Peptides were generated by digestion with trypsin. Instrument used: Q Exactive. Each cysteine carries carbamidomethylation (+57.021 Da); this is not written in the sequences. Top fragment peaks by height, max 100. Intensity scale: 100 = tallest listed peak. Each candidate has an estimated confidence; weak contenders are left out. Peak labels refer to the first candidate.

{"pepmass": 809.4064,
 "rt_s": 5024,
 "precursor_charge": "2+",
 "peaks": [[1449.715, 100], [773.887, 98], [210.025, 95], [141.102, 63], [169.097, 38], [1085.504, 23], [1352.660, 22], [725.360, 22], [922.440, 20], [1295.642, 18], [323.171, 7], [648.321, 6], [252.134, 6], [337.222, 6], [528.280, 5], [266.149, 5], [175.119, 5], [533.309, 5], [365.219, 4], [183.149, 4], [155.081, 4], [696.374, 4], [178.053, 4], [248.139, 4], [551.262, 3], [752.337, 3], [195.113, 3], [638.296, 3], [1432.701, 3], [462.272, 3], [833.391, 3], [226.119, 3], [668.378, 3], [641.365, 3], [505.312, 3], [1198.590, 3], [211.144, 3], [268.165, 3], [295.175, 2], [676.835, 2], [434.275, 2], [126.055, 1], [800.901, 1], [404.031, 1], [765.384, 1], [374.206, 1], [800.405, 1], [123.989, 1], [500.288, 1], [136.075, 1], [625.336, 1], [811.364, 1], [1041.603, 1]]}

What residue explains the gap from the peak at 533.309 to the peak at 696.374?
Taking the difference yields 163.065, in agreement with tyrosine (Y), residue mass 163.063.

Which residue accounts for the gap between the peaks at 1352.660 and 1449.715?
The distance between the peaks is 97.055, which fits the residue mass of proline (P), 97.053.

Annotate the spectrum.
m/z 136.075: Imm-Y
m/z 141.102: a2+
m/z 155.081: internal-PG
m/z 169.097: b2+
m/z 175.119: y1+
m/z 183.149: internal-PI-CO
m/z 195.113: internal-PP
m/z 211.144: internal-PI
m/z 248.139: b3-H2O+
m/z 252.134: internal-PPG
m/z 266.149: b3+
m/z 268.165: internal-GPI
m/z 295.175: a4+
m/z 323.171: b4+
m/z 365.219: internal-PGPI
m/z 374.206: internal-PIY
m/z 462.272: internal-PPGPI
m/z 505.312: a6+
m/z 528.280: internal-PGPIY
m/z 533.309: b6+
m/z 551.262: y5+
m/z 625.336: internal-PPGPIY
m/z 638.296: y6+
m/z 641.365: internal-PGPIYL
m/z 648.321: y12++
m/z 668.378: a7+
m/z 676.835: y13++
m/z 696.374: b7+
m/z 725.360: y14++
m/z 752.337: y7+
m/z 773.887: y15++
m/z 800.405: p-H2O++
m/z 800.901: p-NH3++
m/z 922.440: y9+
m/z 1085.504: y10+
m/z 1198.590: y11+
m/z 1295.642: y12+
m/z 1352.660: y13+
m/z 1432.701: y14-NH3+
m/z 1449.715: y14+

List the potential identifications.
APPGPIYLGNSGTSMR (0.99)